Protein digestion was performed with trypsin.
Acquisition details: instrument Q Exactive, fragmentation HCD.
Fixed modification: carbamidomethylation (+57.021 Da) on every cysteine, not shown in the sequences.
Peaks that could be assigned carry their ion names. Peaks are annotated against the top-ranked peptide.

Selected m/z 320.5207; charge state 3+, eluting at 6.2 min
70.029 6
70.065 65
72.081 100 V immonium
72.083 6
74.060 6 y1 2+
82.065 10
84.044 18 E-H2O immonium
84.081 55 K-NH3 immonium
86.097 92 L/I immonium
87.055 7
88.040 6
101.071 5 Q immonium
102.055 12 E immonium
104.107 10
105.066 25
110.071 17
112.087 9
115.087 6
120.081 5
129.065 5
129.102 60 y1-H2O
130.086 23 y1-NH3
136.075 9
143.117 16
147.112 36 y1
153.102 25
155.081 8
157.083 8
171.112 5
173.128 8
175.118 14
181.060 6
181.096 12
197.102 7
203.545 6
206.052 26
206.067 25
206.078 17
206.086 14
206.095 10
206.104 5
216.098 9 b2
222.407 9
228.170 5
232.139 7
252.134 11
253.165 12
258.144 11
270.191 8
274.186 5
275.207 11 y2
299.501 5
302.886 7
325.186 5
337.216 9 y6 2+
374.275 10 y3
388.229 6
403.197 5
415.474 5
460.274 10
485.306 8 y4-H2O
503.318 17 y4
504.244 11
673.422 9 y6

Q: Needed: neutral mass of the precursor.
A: 958.540 Da, obtained as 3 × (m/z − 1.00728).

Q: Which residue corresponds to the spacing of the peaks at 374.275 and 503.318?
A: The distance between the peaks is 129.043, which fits the residue mass of glutamate (E), 129.043.

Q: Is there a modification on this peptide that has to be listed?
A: No, there is none to report.

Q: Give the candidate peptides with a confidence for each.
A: SQAGIEVKK (99%)